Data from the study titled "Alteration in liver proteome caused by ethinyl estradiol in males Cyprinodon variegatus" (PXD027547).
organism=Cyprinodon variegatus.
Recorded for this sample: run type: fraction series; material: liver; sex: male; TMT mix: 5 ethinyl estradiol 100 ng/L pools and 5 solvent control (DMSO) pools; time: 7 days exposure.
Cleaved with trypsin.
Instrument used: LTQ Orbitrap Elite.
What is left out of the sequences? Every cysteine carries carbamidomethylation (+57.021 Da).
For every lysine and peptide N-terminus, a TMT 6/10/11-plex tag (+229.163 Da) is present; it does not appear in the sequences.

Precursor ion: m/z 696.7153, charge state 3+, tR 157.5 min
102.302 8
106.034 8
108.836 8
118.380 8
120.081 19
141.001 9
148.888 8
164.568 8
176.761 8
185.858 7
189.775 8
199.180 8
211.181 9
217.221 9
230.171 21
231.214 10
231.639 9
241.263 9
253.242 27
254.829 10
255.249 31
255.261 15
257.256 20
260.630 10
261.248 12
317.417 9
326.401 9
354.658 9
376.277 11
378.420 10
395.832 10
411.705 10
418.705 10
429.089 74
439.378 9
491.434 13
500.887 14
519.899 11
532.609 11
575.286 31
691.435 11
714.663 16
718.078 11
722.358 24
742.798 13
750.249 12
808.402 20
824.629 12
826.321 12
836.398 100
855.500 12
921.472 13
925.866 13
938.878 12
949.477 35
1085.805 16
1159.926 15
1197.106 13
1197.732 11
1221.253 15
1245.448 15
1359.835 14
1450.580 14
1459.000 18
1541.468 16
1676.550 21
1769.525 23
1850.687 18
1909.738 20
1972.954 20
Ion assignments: 376.277 (y1 +K), 575.286 (b3 +ETD), 722.358 (b4 +F), 836.398 (b5 +N), 949.477 (b6 +I), 808.402 (a5), 120.081 (F immonium), 230.171 (cleaved tag)
Match: ETDFNILLATDSYK
Probability correct: 90%
Next best: nothing close
PTMs: only the fixed ones
Chemical formula: C89[13C]8H152N18[15N]2O30
Calculated monoisotopic mass: 2087.1192 Da
Precursor error: +2.3 ppm
Source protein: Nicotinamide phosphoribosyltransferase (A0A3Q2C6D6)
Species: Cyprinodon variegatus
Precursor neutral mass: 2087.124 Da
Order not fixed by the main ion series: E1-D3, L7-Y13